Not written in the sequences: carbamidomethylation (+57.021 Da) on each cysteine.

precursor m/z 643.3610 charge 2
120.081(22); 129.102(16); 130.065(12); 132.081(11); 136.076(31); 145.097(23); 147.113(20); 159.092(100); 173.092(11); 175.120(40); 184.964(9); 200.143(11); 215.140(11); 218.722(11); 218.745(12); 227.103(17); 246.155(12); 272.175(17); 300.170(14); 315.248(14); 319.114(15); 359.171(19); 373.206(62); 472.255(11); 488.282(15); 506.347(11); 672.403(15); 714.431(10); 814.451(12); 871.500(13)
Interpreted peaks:
147.11 → y1+ +K
373.21 → y3+ +PE
173.09 → b2+ +TA
359.17 → b3+ +W
472.26 → b4+ +L
129.10 → y1-H2O+
145.10 → a2+
227.10 → internal PE
272.18 → internal WL-CO
300.17 → internal WL
159.09 → imm. W
Top candidate: TAWLIQSLPEK (0.99)
Share of listed intensity explained: 52%
Bonds covered: 5 of 10
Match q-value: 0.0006
Protein match: Ion-translocating oxidoreductase complex subunit G (rnfG, B4EVZ9)
Precursor neutral mass: 1284.707 Da

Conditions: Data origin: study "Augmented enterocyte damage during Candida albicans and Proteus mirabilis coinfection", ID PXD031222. Species in the dataset: Candida albicans and Proteus mirabilis HI4320. The sample: strain: HI4320; medium: KBM cell culture medium; treatment: none (unconditioned medium); time: 5 h. The protease used was trypsin. MS instrument: Q Exactive HF.